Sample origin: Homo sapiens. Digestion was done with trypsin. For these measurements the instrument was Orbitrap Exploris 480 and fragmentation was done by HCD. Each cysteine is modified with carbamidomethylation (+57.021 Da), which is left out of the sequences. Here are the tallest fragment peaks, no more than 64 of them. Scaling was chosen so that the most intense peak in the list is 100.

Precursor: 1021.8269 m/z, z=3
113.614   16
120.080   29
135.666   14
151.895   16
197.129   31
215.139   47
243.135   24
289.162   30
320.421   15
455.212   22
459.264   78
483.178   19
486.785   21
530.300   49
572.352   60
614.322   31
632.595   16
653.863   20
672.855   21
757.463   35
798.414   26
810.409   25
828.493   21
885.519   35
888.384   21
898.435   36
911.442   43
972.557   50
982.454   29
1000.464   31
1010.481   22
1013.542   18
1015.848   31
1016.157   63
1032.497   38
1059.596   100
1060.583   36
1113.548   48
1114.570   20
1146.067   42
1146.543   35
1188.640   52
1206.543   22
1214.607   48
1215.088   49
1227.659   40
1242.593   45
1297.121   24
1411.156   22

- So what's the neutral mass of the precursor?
  3062.459 Da, i.e. (m/z − 1.00728) × 3.

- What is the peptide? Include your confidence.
    EIETYHNLLEGGQEDFESSGAGKIGLGGR: 0.99

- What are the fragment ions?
  - 289.16: y3
- 459.26: y5
- 572.35: y6
- 757.46: y8
- 828.49: y9
- 885.52: y10
- 972.56: y11
- 486.79: y11 2+
- 1059.60: y12
- 530.30: y12 2+
- 1188.64: y13
- 911.44: y19 2+
- 1032.50: y21 2+
- 1146.07: y23 2+
- 1214.61: y24 2+
- 1411.16: y27 2+
- 243.14: b2
- 1000.46: b8
- 1113.55: b9
- 1242.59: b10
- 455.21: b4-H2O
- 982.45: b8-H2O
- 215.14: a2
- 1016.16: precursor-NH3 3+
- 120.08: imm(F)

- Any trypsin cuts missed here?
  Yes, 1: after K23.

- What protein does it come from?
  Keratin, type I cytoskeletal 9 (KRT9, P35527), residues 450 to 478.